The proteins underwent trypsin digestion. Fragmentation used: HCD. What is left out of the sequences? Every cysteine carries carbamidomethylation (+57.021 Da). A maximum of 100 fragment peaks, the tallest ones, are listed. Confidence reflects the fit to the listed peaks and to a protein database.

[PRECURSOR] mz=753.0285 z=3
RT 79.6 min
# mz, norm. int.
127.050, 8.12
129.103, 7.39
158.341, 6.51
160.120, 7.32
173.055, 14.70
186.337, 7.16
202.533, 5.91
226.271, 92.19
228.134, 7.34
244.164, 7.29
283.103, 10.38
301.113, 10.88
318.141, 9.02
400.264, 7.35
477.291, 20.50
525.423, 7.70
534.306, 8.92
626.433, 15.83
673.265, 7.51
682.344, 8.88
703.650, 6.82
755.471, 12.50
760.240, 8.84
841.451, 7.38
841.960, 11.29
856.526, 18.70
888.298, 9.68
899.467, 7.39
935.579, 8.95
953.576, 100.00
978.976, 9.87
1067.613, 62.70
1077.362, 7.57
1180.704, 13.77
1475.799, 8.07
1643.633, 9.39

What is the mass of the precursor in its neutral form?
From (m/z − 1.00728) × 3 we get 2256.064 Da.

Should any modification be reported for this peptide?
None.

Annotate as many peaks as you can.
y8 953.576
y9 1067.613
y8²⁺ 477.291
y7 856.526
y5 626.433
b2 173.055
y10 1180.704
y6 755.471
y15²⁺ isotope 841.960
b3 301.113
b3-H2O 283.103
y17²⁺ 978.976
y8-H2O 935.579
y9²⁺ 534.306
b10 1077.362
y1-H2O 129.103
y15²⁺ 841.451
y3 400.264
NL internal 228.134
y2 244.164

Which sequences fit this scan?
GDQCDGCGNLLNPTELIRPK
Confidence: very high, 99%

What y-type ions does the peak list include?
y2, y3, y5, y6, y7, y8, y9, y10, y15 and y17.